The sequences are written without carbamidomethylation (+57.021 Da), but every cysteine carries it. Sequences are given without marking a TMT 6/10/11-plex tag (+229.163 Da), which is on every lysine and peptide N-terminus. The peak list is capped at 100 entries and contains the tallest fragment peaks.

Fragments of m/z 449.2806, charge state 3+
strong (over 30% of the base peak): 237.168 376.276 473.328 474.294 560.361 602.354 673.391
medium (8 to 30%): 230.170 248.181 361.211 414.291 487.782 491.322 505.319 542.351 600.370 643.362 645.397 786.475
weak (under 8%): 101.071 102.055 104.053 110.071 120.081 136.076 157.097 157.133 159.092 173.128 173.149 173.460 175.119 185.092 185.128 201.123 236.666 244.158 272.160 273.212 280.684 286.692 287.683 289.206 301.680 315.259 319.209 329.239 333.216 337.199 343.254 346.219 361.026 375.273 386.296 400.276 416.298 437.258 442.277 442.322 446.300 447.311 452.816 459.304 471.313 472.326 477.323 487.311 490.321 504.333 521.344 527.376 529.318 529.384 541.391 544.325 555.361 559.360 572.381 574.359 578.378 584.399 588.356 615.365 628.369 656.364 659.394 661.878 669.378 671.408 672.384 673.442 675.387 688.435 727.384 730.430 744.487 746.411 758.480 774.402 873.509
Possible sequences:
  MLQAISPK [0.80]
  MLQALSPK [0.20]
Neutral mass: 1344.820 Da
Matched peaks, taking the likeliest candidate:
Imm-Q 101.071
Imm-M 104.053
internal-SP-CO 157.097
internal-AI-CO 157.133
internal-IS-CO 173.128
internal-SP 185.092
internal-AI 185.128
internal-IS 201.123
tag ion 230.170
y2++ 237.168
internal-AIS 272.160
y3++ 280.684
a1 333.216
b1 361.211
y1 376.276
a2 446.300
y2 473.328
b2 474.294
y3-H2O 542.351
y3 560.361
a3 574.359
b3 602.354
a4 645.397
b4-NH3 656.364
b4 673.391
y4 673.442
y5 744.487
a5 758.480
b5 786.475
b6 873.509

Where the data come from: Source organism: Homo sapiens. Sample details: material: sperm from semen; clinical group: normal. Proteolysis: trypsin. Fragmentation was carried out by HCD, with Orbitrap Fusion as the instrument.